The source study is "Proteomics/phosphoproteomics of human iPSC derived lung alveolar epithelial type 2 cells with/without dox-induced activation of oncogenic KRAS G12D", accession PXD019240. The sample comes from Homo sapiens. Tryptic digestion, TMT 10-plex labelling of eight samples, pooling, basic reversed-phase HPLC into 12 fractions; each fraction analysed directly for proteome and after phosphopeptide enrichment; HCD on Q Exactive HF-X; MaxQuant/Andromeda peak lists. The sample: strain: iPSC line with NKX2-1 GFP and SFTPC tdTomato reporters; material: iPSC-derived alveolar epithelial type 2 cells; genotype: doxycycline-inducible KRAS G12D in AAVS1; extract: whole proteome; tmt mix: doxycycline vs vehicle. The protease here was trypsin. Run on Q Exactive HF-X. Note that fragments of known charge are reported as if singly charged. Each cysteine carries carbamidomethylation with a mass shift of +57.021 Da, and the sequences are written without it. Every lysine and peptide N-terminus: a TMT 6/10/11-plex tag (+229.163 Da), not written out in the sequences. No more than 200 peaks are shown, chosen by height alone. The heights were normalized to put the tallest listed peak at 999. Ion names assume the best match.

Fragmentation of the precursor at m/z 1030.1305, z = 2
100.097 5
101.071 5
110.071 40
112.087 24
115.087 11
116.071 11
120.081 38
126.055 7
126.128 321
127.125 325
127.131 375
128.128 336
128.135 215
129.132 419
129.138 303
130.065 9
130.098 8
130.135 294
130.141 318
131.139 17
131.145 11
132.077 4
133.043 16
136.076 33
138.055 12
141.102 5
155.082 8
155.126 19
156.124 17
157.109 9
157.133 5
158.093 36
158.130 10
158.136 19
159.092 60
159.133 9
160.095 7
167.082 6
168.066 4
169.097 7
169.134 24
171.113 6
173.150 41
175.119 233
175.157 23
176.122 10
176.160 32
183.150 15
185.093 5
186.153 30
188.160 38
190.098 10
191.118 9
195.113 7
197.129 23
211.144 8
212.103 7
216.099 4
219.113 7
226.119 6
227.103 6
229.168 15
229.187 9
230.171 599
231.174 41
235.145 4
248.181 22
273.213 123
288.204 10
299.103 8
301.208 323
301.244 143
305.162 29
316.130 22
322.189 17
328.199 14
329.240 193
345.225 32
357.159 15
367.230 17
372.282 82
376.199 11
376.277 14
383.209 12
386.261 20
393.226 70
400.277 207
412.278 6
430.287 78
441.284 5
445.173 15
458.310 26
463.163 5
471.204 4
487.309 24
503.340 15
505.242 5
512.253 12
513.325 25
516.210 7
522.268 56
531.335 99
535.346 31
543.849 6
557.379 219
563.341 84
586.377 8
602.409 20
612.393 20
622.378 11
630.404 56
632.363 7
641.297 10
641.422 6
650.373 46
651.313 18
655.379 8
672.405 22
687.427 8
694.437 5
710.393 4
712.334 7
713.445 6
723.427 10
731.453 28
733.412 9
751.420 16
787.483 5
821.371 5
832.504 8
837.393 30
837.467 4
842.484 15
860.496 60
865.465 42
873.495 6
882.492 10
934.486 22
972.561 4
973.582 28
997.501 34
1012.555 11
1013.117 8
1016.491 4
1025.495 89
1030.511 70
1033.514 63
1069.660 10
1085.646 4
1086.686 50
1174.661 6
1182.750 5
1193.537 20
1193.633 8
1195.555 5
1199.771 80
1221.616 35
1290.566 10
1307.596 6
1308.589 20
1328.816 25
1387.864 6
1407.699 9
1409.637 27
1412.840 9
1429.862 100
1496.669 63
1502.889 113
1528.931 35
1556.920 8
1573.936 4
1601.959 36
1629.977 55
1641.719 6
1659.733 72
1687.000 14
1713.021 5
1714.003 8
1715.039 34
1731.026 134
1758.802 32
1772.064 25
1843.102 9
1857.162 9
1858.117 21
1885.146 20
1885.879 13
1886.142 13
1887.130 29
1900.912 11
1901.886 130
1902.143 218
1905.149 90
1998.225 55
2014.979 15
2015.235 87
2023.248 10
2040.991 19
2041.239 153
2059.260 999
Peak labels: y1 = 175.119; y2 = 288.204; y3 = 345.225; y4 = 458.310; y5 = 557.379; y6 = 672.405; y8 = 1086.686; y8(2+) = 543.849; y9 = 1199.771; y10 = 1328.816; y11 = 1429.862; y12 = 1528.931; y13 = 1629.977; y14 = 1731.026; b1 = 329.240; b2 = 430.287; b3 = 531.335; b4 = 630.404; b5 = 731.453; b6 = 860.496; b7 = 973.582; b9 = 1387.864; b9(2+) = 694.437; b10 = 1502.889; b11 = 1601.959; b12 = 1715.039; b13 = 1772.064; b14 = 1885.146; y1-18 = 157.109; y1-17 = 158.093; y3-17 = 328.199; y4-17 = 441.284; y6-17 = 655.379; y8-17 = 1069.660; y9-17 = 1182.750; y11-17 = 1412.840; y14-18 = 1713.021; y14-17 = 1714.003; b2-18 = 412.278; b3-18 = 513.325; b4-18 = 612.393; b5-18 = 713.445; b6-18 = 842.484; a1 = 301.244; a3 = 503.340; a4 = 602.409; a6 = 832.504; a14 = 1857.162; p = 2059.260; immonium R-17 = 112.087; tag ion = 230.171; tag reporter = 126.128; tag reporter = 127.125; tag reporter = 127.131; tag reporter = 128.128; tag reporter = 128.135; tag reporter = 129.132; tag reporter = 129.138; tag reporter = 130.135; tag reporter = 130.141; tag reporter = 131.139; tag reporter = 131.145; y1 13C = 176.122; tag ion 13C = 231.174; b14 13C = 1886.142
Likeliest peptide: VTTVTEIGKDVIGLR
Match confidence: firm, 99%
Could also be: n/a
Elemental formula: C86[13C]8H165N21[15N]2O27 | Matched intensity: 65% | Bond coverage: 13 of 14 | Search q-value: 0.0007 | From protein: Coatomer subunit alpha (COPA, P53621) | Residues: 1203-1217 | Species: Homo sapiens | Order taken from the database: G8-K9